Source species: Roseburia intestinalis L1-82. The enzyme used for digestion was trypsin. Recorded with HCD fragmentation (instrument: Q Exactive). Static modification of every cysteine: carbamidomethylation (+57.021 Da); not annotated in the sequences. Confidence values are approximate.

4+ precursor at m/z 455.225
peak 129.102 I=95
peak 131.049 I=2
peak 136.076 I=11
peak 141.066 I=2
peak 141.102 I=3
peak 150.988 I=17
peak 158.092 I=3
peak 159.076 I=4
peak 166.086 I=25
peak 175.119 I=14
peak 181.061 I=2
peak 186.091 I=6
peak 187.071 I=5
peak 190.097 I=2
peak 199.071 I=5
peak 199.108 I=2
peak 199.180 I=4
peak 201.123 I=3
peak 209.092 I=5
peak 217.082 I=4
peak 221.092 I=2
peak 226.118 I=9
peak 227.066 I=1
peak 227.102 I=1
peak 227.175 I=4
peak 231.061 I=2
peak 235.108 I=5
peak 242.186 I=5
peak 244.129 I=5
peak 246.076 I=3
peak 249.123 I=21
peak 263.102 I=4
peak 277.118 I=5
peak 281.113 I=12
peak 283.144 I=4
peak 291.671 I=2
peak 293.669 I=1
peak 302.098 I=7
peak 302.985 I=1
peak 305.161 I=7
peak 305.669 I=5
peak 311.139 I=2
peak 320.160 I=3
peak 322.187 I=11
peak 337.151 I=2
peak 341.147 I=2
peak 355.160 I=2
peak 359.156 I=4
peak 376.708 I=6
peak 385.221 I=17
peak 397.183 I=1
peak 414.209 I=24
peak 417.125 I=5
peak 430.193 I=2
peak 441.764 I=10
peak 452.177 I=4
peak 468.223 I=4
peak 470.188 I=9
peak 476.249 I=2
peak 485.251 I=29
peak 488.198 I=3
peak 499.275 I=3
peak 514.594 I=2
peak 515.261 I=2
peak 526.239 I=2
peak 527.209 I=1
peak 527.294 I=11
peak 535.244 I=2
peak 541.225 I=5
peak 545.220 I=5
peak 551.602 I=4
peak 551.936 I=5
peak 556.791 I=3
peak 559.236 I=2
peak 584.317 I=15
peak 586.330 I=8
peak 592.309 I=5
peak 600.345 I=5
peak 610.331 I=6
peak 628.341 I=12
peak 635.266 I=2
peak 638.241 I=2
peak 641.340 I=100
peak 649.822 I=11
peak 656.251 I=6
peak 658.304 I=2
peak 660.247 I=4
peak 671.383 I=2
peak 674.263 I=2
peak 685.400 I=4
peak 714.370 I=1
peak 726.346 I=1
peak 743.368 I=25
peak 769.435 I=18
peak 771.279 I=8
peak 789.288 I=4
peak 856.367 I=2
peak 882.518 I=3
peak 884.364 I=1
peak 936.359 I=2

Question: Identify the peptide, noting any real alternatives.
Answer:
1. FEDKDADDLKGVYFR | high

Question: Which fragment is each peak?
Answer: 641.34 is y5; 485.25 is y3; 249.12 is a2; 769.44 is y6; 385.22 is y6 2+; 584.32 is y4; 175.12 is y1; 322.19 is y2; 136.08 is immonium Y; 649.82 is y11 2+; 441.76 is y7 2+; 302.10 is internal DAD; 305.16 is y2-NH3; 376.71 is y6-NH3 2+; 277.12 is b2; 417.13 is internal DADD; 592.31 is y10 2+; 468.22 is y3-NH3; 359.16 is internal DKD; 158.09 is y1-NH3; 556.79 is y9 2+; 320.16 is internal GVY; 499.28 is y8 2+; 488.20 is internal EDKD; 882.52 is y7; 430.19 is internal DKDA; 514.59 is y13 3+; 936.36 is b8; 635.27 is b5; 476.25 is y12 3+